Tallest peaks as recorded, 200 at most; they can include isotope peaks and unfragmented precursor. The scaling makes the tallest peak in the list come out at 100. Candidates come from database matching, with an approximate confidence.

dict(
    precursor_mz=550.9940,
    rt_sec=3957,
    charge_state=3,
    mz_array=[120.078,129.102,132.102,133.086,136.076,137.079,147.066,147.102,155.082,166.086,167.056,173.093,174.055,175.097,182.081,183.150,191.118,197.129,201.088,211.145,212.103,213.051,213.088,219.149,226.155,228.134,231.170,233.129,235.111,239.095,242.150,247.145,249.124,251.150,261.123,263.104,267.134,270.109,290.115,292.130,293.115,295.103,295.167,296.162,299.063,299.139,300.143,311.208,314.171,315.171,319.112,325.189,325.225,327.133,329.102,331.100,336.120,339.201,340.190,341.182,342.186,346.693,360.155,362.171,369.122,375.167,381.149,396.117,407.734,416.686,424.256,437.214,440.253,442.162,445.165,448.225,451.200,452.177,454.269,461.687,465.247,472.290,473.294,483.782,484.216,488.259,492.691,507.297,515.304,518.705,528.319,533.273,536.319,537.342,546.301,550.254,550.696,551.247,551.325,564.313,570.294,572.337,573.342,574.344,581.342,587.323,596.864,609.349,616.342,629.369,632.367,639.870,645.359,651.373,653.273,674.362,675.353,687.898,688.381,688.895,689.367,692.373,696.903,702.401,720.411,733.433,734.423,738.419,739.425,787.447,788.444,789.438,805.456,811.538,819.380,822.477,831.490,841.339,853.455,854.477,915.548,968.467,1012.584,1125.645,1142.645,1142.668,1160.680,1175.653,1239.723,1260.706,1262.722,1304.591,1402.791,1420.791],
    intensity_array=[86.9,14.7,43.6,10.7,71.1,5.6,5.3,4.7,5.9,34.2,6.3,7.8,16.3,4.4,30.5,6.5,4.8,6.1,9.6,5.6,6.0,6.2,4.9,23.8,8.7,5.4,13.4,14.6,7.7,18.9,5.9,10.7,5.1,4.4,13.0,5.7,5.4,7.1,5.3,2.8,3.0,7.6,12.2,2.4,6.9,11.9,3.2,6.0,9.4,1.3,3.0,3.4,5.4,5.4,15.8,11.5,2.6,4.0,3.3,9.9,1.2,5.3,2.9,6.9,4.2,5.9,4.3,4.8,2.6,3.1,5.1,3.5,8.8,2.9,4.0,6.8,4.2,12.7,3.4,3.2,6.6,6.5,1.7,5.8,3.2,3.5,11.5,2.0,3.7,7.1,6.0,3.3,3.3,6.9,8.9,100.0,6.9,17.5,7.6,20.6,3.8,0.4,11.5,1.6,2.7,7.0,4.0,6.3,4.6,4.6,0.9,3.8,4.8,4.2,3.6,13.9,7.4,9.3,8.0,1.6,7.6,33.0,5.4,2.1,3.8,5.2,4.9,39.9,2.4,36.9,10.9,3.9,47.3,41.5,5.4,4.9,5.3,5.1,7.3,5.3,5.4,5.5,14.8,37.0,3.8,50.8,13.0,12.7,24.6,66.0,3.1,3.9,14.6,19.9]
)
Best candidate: EALIHQLKINPYVL
Certainty: 99%
Mods: none
Share of listed intensity explained: 29%
Backbone bonds with an ion: 9 of 13
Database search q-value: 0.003
Source protein: Leucyl-cystinyl aminopeptidase (LNPEP, Q9UIQ6)
Residues: 710-723
Precursor neutral mass: 1649.960 Da
Peak labels: 136.076 (immonium Y) | 1142.668 (b(10)-H2O) | 805.456 (b(7)) | 132.102 (y(1)) | 787.447 (b(7)-H2O) | 692.373 (b(6)) | 1239.723 (b(11)-H2O) | 564.313 (b(5)) | 1420.791 (b(12)) | 1402.791 (b(12)-H2O) | 674.362 (b(6)-H2O) | 231.170 (y(2)) | 1160.680 (b(10)) | 788.444 (b(7)-H2O M+1) | 201.088 (b(2)) | 314.171 (b(3)) | 546.301 (b(5)-H2O) | 173.093 (a(2)) | 375.167 (int(NPY)) | 137.079 (immonium Y M+1) | 915.548 (b(8)-H2O) | 346.693 (b(6)++) | 629.369 (b(11)++) | 515.304 (b(9)-NH3++) | 325.189 (int(INP)) | 536.319 (a(5)) | 296.162 (b(3)-H2O)

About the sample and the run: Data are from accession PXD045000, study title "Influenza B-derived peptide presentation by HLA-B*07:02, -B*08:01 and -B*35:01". The sample under study is from Homo sapiens. Experimental condition: strain: C1R.B*35:01; material: B-lymphoblastoid cells; genotype: transfected with HLA-B*35:01; treatment: uninfected; extract: HLA class I peptides immunopurified with W6/32 antibody; fraction: pool 5. The peptides went into the measurement without being digested by a protease. Acquisition instrument: Q Exactive.